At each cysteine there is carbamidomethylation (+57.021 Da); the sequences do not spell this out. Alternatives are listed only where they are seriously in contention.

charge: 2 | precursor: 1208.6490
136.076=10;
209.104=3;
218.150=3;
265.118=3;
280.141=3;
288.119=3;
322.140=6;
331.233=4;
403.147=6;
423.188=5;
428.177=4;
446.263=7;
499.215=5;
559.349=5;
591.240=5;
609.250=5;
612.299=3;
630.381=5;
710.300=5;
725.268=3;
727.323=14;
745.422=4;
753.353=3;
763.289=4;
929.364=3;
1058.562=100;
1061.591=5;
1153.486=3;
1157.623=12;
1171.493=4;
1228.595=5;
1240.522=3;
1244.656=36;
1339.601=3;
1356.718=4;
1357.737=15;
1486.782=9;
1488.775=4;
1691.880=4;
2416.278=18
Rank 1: no reliable match
Observed mass: 2415.283 Da

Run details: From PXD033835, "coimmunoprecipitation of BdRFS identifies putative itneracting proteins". Species of origin: Brachypodium distachyon. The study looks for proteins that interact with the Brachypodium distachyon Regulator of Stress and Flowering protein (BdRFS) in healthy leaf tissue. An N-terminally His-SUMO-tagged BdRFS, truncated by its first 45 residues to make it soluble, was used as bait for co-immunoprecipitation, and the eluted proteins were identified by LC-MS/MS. The sample: material: leaf; health: healthy; extract: co-immunoprecipitation eluate, in-gel trypsin digest. The sample was digested using trypsin. Source instrument: Q Exactive HF. Multiply charged fragments may be listed at their singly charged m/z, since the data were charge-deconvoluted.